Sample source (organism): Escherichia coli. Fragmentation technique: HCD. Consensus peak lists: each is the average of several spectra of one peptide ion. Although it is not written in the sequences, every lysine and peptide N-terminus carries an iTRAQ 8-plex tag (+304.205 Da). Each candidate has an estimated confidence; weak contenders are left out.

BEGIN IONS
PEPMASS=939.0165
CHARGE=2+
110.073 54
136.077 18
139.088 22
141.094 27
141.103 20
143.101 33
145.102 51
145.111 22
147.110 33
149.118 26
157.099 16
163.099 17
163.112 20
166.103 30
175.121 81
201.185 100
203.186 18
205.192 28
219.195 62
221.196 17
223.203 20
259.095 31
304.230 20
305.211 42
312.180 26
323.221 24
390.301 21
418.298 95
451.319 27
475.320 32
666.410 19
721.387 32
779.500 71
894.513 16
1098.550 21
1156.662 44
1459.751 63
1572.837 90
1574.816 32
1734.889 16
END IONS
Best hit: LGMDYVDILQIHR
Confidence: 99%
Modified residues: only the fixed ones; Chemical formula: C77[13C]7H137N22[15N]O23S; Bonds covered: 8 of 12; Protein match: 1-deoxyxylulose-5-phosphate synthase YajO (yajO, P77735); Position in protein: 116-128; Taxon: Escherichia coli
Peak identities:
110.073 imm H
136.077 imm Y
175.121 y1
305.211 tag ion
312.180 y2
390.301 a1
418.298 b1
475.320 b2
666.410 y5
721.387 b4
779.500 y6
894.513 y7
1098.550 b7
1156.662 y9
1459.751 y12